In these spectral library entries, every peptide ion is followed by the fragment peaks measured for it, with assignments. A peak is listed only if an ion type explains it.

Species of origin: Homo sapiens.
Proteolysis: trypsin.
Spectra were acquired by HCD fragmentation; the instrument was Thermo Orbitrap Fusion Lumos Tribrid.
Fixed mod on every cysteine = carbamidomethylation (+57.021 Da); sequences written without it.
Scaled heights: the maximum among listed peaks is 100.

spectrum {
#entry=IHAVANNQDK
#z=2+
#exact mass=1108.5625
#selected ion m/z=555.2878
Ion m/z,Relative intensity,Annotation
84.044,26,Q-NH3 immonium
84.080,18,K-NH3 immonium
87.055,19,N immonium
101.070,19,Q immonium
110.071,100,H immonium
129.102,32,y1-H2O
130.086,18,y1-NH3
147.113,23,y1
223.154,24,a2
251.150,68,b2
322.186,18,b3
490.230,13,y9-NH3(2+)
498.747,33,y9(2+)
689.326,19,y6
788.388,15,y7
859.424,33,y8
}
Match confidence: 99%

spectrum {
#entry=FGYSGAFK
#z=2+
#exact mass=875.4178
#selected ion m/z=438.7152
Ion m/z,Relative intensity,Annotation
84.080,8,K-NH3 immonium
120.080,100,F immonium
129.102,10,y1-H2O
130.086,7,y1-NH3
136.075,25,Y immonium
145.061,2,internal SG
147.112,11,y1
177.102,5,a2
205.096,4,b2
216.097,4,internal SGA
223.106,1,internal YS-CO
251.103,1,internal YS
276.170,3,y2-H2O
290.113,3,internal GYS-H2O
294.181,12,y2
308.125,3,internal GYS
363.167,1,internal SGAF
365.218,2,y3
379.163,1,internal YSGA
422.240,4,y4
509.272,8,y5
672.328,2,y6
729.359,4,y7
}
Match confidence: 99%